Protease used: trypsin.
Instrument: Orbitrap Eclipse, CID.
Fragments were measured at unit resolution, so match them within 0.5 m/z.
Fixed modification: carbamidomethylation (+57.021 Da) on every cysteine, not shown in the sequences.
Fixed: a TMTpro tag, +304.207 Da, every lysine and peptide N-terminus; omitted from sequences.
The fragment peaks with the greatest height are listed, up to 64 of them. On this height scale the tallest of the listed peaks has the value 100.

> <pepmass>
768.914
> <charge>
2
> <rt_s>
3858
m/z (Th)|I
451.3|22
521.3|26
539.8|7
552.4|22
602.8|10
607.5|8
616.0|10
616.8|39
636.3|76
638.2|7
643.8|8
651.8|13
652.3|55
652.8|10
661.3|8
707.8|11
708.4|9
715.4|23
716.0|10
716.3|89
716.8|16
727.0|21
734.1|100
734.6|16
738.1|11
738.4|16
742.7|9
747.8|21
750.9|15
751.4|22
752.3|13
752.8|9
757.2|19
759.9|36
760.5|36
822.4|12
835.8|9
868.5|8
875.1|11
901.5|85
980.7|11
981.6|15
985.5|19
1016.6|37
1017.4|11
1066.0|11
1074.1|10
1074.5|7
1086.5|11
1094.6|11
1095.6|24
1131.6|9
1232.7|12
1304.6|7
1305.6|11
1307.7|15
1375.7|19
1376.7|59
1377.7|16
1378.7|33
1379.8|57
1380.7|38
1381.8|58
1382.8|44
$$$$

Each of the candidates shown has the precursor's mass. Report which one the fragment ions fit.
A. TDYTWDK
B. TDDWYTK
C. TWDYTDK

B, sequence TDDWYTK.

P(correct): 99%
Labelled peaks: 451.3 is y1+; 552.4 is y2+; 715.4 is y3+; 901.5 is y4+; 1016.6 is y5+; 1131.6 is y6+; 521.3 is b2+; 636.3 is b3+; 822.4 is b4+; 985.5 is b5+; 1086.5 is b6+; 759.9 is precursor-H2O++; 1017.4 is y5+ iso1